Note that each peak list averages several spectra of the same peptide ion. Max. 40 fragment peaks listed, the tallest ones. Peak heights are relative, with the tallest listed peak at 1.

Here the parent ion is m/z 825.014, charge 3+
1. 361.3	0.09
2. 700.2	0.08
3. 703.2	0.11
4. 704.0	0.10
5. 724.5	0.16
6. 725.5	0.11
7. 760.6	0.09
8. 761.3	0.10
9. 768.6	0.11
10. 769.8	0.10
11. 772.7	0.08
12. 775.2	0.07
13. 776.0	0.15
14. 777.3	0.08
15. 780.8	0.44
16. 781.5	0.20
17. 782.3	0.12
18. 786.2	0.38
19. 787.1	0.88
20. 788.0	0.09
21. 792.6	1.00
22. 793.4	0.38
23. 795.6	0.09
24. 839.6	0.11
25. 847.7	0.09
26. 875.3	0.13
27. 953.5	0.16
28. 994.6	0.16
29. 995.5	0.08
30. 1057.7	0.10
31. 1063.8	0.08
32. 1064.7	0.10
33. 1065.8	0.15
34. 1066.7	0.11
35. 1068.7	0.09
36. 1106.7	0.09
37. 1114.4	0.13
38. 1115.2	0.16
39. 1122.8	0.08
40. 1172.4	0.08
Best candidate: MNTSFHIYS(ph)EDDNDSYITLK (confidence 75%) / MNTS(ph)FHIYSEDDNDSYITLK (confidence 15%) / MNT(ph)SFHIYSEDDNDSYITLK (confidence 5%)
Positional isomers that this scan does not fully resolve.
Identified fragments (first sequence): y3 361.3, b6-H2O 700.2, b11++ 703.2, y6 724.5, parent-H3PO4+++ 792.6, y7 839.6, b14++ 875.3, y8 953.5, b8 994.6, b8 M+1 995.5, y18-H3PO4++ 1065.8, y9 1068.7, y19-H3PO4++ 1122.8

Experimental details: Sampled organism(s): Plasmodium falciparum. Fragmentation by CID. The fragment scans are low resolution (about ±0.5 m/z).